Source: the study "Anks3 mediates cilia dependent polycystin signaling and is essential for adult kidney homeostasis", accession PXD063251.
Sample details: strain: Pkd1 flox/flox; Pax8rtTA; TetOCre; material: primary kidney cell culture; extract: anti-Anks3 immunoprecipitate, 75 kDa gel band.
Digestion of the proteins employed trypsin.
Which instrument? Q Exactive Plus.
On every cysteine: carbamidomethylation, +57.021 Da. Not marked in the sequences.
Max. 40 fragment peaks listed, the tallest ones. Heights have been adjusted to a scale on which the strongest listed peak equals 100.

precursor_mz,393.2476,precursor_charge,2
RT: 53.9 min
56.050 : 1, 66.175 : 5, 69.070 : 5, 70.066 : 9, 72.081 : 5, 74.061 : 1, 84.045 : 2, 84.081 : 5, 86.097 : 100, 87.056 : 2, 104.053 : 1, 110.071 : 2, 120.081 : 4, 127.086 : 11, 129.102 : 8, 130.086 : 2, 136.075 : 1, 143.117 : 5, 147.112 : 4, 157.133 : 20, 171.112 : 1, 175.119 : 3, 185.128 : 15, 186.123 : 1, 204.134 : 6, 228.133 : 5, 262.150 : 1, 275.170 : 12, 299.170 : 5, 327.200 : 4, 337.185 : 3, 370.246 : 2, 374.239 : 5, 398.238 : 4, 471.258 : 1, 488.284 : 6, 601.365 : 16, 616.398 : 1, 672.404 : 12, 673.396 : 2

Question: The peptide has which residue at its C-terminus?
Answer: K, that is, lysine.

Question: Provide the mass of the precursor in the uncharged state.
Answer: It is 784.481 Da, since (m/z − 1.00728) × 2 gives that value.

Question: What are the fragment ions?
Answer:
y1 +K	147.112
y2 +G	204.134
y3 +A	275.170
y4 +V	374.239
y5 +N	488.284
y6 +L	601.365
y7 +A	672.404
b2 +IA	185.128
y1-18	129.102
y1-17	130.086
y2-18	186.123
y5-17	471.258
a2	157.133
VA-28 internal	143.117
VA internal	171.112
LN internal	228.133
ALN internal	299.170
LNV internal	327.200
ALNV internal	398.238
imm V	72.081
imm K-17	84.081
imm L/I	86.097
imm N	87.056

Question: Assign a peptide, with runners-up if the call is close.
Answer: IALNVAGK
Estimated probability: 0.99
Close rivals: nothing close

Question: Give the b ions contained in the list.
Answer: b2.

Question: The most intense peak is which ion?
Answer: m/z 86.097 is due to imm L/I, that is, the immonium ion of leucine or isoleucine.

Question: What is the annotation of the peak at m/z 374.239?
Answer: m/z 374.239 = y4; the last 4 residues (VAGK), charge 1+.

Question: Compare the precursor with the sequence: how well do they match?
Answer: The theoretical value, m/z 393.2476, yields a relative error of -0.1 ppm.